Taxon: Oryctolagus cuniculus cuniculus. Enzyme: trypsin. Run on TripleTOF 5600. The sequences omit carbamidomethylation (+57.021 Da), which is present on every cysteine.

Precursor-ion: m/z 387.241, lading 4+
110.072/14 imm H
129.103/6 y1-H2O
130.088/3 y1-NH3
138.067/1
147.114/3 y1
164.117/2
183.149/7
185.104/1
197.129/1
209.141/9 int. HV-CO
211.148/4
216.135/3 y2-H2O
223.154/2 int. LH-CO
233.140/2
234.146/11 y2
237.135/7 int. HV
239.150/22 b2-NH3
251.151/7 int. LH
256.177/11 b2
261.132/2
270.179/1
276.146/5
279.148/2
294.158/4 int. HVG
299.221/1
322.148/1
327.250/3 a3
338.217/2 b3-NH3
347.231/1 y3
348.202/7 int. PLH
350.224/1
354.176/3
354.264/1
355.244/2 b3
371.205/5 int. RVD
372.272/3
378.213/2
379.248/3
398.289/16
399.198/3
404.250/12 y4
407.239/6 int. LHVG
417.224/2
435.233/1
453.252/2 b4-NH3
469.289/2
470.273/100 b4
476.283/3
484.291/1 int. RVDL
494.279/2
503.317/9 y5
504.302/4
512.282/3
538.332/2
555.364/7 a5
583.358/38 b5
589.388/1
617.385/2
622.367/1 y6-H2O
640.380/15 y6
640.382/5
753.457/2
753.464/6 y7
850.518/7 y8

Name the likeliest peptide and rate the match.
  VRVDLLPLHVGLSK, almost certain, 99%

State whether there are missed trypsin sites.
1, C-terminal to R2.

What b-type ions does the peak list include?
b2, b3, b4 and b5.

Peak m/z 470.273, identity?
The ion b4 accounts for m/z 470.273: the first 4 residues (VRVD), charge 1+.